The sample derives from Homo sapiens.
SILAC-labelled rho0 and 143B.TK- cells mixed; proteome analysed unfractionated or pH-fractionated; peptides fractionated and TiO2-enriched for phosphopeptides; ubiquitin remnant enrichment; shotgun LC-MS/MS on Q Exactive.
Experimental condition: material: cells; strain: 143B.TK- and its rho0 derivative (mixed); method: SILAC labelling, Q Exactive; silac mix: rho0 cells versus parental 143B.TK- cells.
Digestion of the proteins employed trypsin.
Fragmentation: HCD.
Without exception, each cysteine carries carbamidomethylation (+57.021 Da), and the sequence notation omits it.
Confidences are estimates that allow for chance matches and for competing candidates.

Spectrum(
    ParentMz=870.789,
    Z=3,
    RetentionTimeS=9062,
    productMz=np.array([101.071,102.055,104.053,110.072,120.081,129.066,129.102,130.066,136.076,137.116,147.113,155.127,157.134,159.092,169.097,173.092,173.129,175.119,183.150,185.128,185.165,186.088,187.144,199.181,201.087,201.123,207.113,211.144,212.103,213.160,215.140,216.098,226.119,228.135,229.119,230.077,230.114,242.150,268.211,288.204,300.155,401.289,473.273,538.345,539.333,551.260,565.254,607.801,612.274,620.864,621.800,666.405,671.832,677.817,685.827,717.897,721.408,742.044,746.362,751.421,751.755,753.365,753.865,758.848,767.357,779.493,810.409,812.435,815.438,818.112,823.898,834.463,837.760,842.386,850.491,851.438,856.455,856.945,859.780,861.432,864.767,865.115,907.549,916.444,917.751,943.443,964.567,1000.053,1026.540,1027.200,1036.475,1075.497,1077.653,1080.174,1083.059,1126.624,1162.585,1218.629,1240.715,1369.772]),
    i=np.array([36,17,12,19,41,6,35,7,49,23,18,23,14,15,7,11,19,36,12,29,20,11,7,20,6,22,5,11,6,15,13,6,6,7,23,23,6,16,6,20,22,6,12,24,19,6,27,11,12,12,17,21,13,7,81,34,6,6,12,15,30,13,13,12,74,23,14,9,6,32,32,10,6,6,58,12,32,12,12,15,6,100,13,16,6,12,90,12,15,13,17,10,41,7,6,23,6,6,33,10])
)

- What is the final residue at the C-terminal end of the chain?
  It is arginine (R).

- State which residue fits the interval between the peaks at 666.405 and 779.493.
  The interval measures 113.088 and matches leucine or isoleucine (L/I), residue mass 113.084.

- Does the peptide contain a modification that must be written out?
  Yes. What should be reported: carbamylation on the N-terminus.

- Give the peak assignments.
  175.119 y1; 288.204 y2; 401.289 y3; 538.345 y4; 666.405 y5; 779.493 y6; 907.549 y7; 964.567 y8; 1077.653 y9; 539.333 y9^2; 1240.715 y10; 620.864 y10^2; 834.463 y14^2; 1000.053 y17^2; 1126.624 y19^2; 751.421 y19^3; 818.112 y21^3; 230.077 b2; 612.274 b5; 943.443 b8; 565.254 b10^2; 621.800 b11^2; 685.827 b12^2; 767.357 b13^2; 823.898 b14^2; 916.444 b16^2; 1218.629 b21^2; 758.848 b13-17^2; 865.115 p-17^3; 173.092 internal AE-28; 186.088 internal GQ; 201.087 internal AE; 242.150 internal LQ; 300.155 internal GEL; 101.071 imm(Q); 102.055 imm(E); 110.072 imm(H); 136.076 imm(Y); 751.755 y19^3+i

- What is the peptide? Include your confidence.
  {"[+43.0058]-DAEPRPPHGELQYLGQIQHILR": "99%"}